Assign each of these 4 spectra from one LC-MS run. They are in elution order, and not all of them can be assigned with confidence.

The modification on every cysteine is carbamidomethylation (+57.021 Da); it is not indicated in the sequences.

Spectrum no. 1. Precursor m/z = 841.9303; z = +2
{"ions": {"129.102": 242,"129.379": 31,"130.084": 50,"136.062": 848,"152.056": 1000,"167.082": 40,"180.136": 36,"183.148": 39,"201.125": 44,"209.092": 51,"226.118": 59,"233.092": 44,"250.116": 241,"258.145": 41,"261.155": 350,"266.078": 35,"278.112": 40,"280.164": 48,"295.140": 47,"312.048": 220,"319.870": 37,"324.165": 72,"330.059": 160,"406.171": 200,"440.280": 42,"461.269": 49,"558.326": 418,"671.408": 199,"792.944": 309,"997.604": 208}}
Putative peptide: NYQLS(ph)PTKLPSINK [99%]
PTMs: phosphorylation on S5; Molecular formula: C72H120N19O25P; Theoretical neutral mass: 1681.8440 Da; Backbone bonds with an ion: 7 of 13; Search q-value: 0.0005; Precursor neutral mass: 1681.846 Da; Residues the ladder does not order: N1-Y2, L4-S5, P6-K8, S11-I12, N13-K14
Fragment assignments: y5 558.326, y2 261.155, parent-H3PO4(2+) 792.944, y1-H2O 129.102, a2 250.116, y9 997.604, b3 406.171, y6 671.408, y4 461.269, b2 278.112

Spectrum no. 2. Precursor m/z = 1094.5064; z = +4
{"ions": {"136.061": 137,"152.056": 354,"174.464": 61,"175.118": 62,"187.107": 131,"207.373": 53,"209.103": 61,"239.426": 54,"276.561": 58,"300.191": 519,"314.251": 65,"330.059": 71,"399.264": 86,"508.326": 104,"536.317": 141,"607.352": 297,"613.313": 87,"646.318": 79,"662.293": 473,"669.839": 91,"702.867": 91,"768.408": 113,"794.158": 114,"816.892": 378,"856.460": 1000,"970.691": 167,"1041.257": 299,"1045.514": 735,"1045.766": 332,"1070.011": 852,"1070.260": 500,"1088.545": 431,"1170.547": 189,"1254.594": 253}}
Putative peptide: SVLVHAGSQGQS(ph)SALLHPS(ph)PTNQQASPVIHYS(ph)PTNQQLR [15%]; or SVLVHAGS(ph)QGQSSALLHPS(ph)PTNQQASPVIHYS(ph)PTNQQLR [15%]; or SVLVHAGSQGQSSALLHPS(ph)PTNQQAS(ph)PVIHYS(ph)PTNQQLR [15%]; or SVLVHAGSQGQSS(ph)ALLHPS(ph)PTNQQASPVIHYS(ph)PTNQQLR [10%]; or other [45%]
Precursor neutral mass: 4373.996 Da
Fragment assignments (first sequence): y7 856.460, parent-H3PO4(4+) 1070.011, b3 300.191, parent-H3PO4(4+) iso1 1070.260, y10(2+) 662.293, y9-H3PO4 1088.545, y13(2+) 816.892, b6 607.352, b5 536.317, b2 187.107, a5 508.326, b15-H3PO4(2+) 702.867, b14-H3PO4(2+) 646.318, y1 175.118, int HA 209.103

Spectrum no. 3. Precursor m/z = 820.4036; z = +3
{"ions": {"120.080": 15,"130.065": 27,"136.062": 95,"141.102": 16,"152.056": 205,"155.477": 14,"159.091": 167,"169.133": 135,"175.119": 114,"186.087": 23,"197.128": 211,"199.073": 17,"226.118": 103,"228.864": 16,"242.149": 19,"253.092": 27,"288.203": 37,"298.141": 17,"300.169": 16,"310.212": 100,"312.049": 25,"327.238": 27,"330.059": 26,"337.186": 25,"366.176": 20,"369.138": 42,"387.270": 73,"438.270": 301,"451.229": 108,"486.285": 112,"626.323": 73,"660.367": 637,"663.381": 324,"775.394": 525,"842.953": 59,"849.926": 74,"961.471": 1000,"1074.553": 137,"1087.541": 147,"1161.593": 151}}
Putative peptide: PVLQPQPGS(ph)LNSSIWDGSEVLR [70%]; or PVLQPQPGSLNS(ph)SIWDGSEVLR [25%]
Precursor neutral mass: 2458.189 Da
Fragment assignments (first sequence): y8 961.471, y6 660.367, y7 775.394, b6 663.381, b4 438.270, b2 197.128, immonium W 159.091, y10 1161.593, y9 1074.553, a2 169.133, y1 175.119, int QPQP 451.229, int QP 226.118, b3 310.212, y16-H3PO4(2+) 849.926, y3 387.270, y2 288.203, int LQ 242.149, int IW 300.169

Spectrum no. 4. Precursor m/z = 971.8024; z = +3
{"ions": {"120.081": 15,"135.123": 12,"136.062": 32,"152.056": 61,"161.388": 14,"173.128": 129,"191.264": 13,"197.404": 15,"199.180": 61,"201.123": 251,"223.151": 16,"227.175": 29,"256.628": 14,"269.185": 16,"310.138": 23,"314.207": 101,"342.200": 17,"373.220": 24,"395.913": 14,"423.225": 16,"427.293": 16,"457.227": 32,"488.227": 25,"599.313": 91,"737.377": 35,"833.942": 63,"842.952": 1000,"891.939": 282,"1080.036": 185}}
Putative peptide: TVILDDPFDDPPDLLIPDRS(ph)PEPTR [90%]
PTMs: phosphorylation on S20; Molecular formula: C126H198N31O46P; Theoretical neutral mass: 2912.3845 Da; Backbone bonds with an ion: 7 of 24; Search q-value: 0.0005; Precursor neutral mass: 2912.385 Da; Residues the ladder does not order: T1-V2, D5-D10, P11-D13, L14-S20, P21-E22, P23-R25
Fragment assignments: y15-H3PO4(2+) 842.952, y15(2+) 891.939, b2 201.123, y19-H3PO4(2+) 1080.036, a2 173.128, b3 314.207, y5 599.313, int IL-CO 199.180, y12(2+) 737.377, int ILDD 457.227, int IL 227.175, y3 373.220, int DPP 310.138, int ILD 342.200, b4 427.293, int PPDL 423.225, immonium F 120.081

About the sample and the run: Biological source: Homo sapiens. Proteomic and phosphoproteomic profiling of a panel of AML, esophageal and hepatocellular carcinoma cell lines, each grown in three independent cultures, to train a machine learning model that ranks anti-cancer drugs by efficacy. Runs are basal profiles without drug treatment. Conditions of this sample: material: cancer cell line. The peptides come from proteins digested with trypsin. Which instrument? Q Exactive Plus.